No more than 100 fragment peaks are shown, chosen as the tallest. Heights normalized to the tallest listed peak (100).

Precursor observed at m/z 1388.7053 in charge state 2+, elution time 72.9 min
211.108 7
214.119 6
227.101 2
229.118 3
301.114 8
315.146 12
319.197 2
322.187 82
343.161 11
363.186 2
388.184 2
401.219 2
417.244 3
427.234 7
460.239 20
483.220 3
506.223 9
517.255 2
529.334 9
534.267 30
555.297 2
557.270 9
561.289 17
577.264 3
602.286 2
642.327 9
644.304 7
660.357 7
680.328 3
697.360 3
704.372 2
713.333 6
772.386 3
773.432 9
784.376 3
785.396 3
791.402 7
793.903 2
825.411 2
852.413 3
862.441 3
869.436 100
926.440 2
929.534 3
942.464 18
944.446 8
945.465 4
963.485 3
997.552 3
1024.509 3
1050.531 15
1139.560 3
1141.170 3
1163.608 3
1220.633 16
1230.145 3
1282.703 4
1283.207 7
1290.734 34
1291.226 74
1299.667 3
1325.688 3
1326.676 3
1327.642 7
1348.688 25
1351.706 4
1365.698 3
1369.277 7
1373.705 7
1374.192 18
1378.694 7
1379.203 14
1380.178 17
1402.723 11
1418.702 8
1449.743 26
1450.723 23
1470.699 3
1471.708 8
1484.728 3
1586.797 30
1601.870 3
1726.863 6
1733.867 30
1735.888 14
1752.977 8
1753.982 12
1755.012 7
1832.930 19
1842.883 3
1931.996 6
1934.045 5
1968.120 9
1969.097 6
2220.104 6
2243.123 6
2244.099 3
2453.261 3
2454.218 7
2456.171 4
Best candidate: no reliable match

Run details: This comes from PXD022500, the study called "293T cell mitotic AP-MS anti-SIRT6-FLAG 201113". Source organism: Homo sapiens. The sample: strain: HEK293T; material: cells; treatment: paclitaxel (mitotic arrest); time: mitosis; medium: DMEM with 10% fetal bovine serum; extract: anti-FLAG immunoprecipitation, in-gel digest. The digesting enzyme was trypsin. For these measurements the instrument was Q Exactive HF and fragmentation was done by HCD.